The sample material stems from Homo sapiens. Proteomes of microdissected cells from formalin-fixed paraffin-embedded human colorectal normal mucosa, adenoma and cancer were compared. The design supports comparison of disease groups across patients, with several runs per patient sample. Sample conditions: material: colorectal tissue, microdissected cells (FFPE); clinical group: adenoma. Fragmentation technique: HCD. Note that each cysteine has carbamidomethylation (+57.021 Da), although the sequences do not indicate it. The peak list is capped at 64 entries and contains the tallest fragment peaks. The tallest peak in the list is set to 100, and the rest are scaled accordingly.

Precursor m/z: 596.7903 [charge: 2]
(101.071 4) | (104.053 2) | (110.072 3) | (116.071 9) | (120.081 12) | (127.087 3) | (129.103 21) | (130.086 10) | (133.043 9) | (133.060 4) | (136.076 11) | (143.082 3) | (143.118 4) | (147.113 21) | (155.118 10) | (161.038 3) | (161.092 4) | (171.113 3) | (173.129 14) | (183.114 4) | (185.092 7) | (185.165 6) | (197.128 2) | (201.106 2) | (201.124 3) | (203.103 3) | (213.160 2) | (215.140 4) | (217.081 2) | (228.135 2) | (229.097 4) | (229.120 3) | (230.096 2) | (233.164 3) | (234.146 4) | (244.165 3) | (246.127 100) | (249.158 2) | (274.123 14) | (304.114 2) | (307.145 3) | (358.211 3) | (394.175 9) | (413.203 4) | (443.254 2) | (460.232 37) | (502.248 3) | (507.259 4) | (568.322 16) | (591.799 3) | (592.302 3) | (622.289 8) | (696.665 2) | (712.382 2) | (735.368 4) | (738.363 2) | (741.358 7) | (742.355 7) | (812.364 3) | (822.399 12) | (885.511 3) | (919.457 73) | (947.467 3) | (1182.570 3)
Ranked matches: {"CLPSLDLSCK": 0.99}
Mods: only the fixed ones
Chemical formula: C49H85N13O17S2
Calculated monoisotopic mass: 1191.5628 Da
Precursor error: +2.7 ppm
Share of listed intensity explained: 66%
Bonds covered: 8 of 9
Protein: DNA-dependent protein kinase catalytic subunit (PRKDC, P78527)
Protein positions: 1499-1508
Species: Homo sapiens
Measured neutral mass: 1191.566 Da
Stretches of unproven order: C1-L2
Peak identities: y1 +K at 147.113; y2 +C at 307.145; y3 +S at 394.175; y4 +L at 507.259; y5 +D at 622.289; y6 +L at 735.368; y7 +S at 822.399; y8 +P at 919.457; y8²⁺ at 460.232; b2 +CL at 274.123; y1-H2O at 129.103; y1-NH3 at 130.086; a1 at 133.043; a2 at 246.127; int. SL-CO at 173.129; int. SL-H2O at 183.114; int. PS at 185.092; int. SL at 201.124; int. LD at 229.120; int. PSLD at 413.203